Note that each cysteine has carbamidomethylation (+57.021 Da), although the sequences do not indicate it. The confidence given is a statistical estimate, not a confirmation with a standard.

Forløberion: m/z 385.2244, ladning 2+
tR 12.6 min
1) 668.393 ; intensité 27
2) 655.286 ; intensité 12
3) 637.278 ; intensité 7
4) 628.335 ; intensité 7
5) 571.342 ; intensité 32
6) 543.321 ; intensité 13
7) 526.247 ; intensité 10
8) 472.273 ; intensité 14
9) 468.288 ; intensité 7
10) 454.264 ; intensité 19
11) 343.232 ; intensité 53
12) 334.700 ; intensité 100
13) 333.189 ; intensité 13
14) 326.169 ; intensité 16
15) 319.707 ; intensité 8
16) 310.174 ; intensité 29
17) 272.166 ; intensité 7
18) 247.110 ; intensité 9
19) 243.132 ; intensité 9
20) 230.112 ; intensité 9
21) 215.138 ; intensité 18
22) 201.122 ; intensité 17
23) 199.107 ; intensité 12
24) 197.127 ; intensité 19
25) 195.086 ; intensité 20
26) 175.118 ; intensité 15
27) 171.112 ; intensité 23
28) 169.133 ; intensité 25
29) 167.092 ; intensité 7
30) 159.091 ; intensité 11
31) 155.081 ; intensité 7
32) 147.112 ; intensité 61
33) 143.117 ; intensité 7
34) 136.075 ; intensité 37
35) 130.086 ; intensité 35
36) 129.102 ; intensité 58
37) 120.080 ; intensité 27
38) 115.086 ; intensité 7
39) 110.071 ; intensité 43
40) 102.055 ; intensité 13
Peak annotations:
102.055,immonium E
129.102,y1-H2O
130.086,y1-NH3
147.112,y1
169.133,internal PV-CO
171.112,a2
197.127,internal PV
199.107,b2
326.169,internal PVE
334.700,y6^2
343.232,y3
454.264,y4-H2O
472.273,y4
571.342,y5
668.393,y6
Candidates:
1. TPVEPVK (confidence 99%)
Chemical formula: C35H60N8O11 | Calculated mass: 768.4382 Da | Order taken from the database: P5-V6

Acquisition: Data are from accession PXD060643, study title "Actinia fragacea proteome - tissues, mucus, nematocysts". In terms of species, the sample is from Actinia fragacea. Sample details: extract: SDT buffer protein extract, trypsin digest. Proteins were digested with trypsin. The instrument in this experiment was Q Exactive HF; ions were fragmented by HCD.